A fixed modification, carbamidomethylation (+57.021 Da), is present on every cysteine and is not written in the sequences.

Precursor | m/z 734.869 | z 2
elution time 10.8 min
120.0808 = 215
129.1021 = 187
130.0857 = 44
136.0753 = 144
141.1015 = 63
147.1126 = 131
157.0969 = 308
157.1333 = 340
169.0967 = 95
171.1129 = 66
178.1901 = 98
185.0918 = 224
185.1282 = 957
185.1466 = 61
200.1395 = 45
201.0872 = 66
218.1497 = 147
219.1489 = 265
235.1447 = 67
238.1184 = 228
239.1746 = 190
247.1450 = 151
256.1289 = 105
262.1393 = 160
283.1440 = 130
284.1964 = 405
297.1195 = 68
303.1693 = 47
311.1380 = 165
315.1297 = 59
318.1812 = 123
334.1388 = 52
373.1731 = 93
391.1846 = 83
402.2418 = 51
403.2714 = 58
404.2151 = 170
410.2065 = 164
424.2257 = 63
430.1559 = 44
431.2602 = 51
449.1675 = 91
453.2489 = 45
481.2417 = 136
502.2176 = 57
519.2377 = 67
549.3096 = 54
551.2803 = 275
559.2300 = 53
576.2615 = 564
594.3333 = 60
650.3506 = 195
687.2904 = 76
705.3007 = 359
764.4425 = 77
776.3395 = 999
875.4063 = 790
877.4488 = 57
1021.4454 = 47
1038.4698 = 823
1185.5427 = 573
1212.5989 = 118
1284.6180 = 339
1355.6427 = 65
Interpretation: IAVFYVAEGQEDK, 99%
PTMs: none; Chemical formula: C67H101N15O22; Matched intensity: 76%; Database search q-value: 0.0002; Stretches of unproven order: none
What each peak is:
120.0808 = 215 imm F
129.1021 = 187 y1-H2O
130.0857 = 44 y1-NH3
136.0753 = 144 imm Y
141.1015 = 63 none
147.1126 = 131 y1
157.0969 = 308 none
157.1333 = 340 a2
169.0967 = 95 none
171.1129 = 66 internal AV
178.1901 = 98 none
185.0918 = 224 none
185.1282 = 957 b2
185.1466 = 61 none
200.1395 = 45 none
201.0872 = 66 internal AE
218.1497 = 147 none
219.1489 = 265 internal VF-CO
235.1447 = 67 none
238.1184 = 228 none
239.1746 = 190 none
247.1450 = 151 internal VF
256.1289 = 105 none
262.1393 = 160 y2
283.1440 = 130 internal FY-CO
284.1964 = 405 b3
297.1195 = 68 internal EGQ-H2O
303.1693 = 47 none
311.1380 = 165 internal FY
315.1297 = 59 internal EGQ
318.1812 = 123 internal AVF
334.1388 = 52 none
373.1731 = 93 y3-H2O
391.1846 = 83 y3
402.2418 = 51 none
403.2714 = 58 a4
404.2151 = 170 none
410.2065 = 164 internal VFY
424.2257 = 63 none
430.1559 = 44 internal GQED
431.2602 = 51 b4
449.1675 = 91 none
453.2489 = 45 none
481.2417 = 136 internal AVFY
502.2176 = 57 y4-NH3
519.2377 = 67 y4
549.3096 = 54 none
551.2803 = 275 none
559.2300 = 53 y5-NH3
576.2615 = 564 y5
594.3333 = 60 b5
650.3506 = 195 none
687.2904 = 76 y6-H2O
705.3007 = 359 y6
764.4425 = 77 b7
776.3395 = 999 y7
875.4063 = 790 y8
877.4488 = 57 none
1021.4454 = 47 y9-NH3
1038.4698 = 823 y9
1185.5427 = 573 y10
1212.5989 = 118 none
1284.6180 = 339 y11
1355.6427 = 65 y12

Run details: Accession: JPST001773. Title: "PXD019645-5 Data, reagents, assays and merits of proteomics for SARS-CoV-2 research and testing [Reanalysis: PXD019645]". The sample was digested using trypsin. Mass spectrometer used: Orbitrap Fusion Lumos.